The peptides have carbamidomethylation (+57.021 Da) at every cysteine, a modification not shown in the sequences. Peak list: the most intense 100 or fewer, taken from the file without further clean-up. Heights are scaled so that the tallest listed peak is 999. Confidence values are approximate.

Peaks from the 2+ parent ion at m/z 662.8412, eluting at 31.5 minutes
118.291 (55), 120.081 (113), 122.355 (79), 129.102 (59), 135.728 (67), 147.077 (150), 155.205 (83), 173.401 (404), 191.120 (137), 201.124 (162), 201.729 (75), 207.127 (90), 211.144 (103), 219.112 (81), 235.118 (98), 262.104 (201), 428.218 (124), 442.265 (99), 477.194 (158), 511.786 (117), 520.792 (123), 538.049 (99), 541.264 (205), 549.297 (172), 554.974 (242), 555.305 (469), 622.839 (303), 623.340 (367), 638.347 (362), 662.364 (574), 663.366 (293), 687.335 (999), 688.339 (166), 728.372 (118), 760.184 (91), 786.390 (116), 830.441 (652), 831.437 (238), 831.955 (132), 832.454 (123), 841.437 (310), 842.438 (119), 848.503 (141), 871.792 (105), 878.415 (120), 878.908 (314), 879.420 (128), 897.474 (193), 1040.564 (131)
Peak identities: 147.077 y_1 +Q; 262.104 y_2 +D; 477.194 y_4 +SQ; 687.335 y_6 +PL; 897.474 y_8 +PL; 428.218 b_5; 638.347 b_7 +PL; 848.503 b_9 +PL; 541.264 internal-PLSQD; 688.339 y_6 13C
Putative peptide: VAAGEPLPLSQDQ
Conf.: moderate, 80%
Observed mass: 1323.668 Da

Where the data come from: This sample is of Ferrimicrobium acidiphilum DSM 19497 origin. Sample conditions: run type: fraction series; strain: DSM 19497; material: cells; fraction: basic reverse phase fraction 05. The digest was prepared with trypsin. Instrument: Orbitrap Fusion; fragmentation: HCD.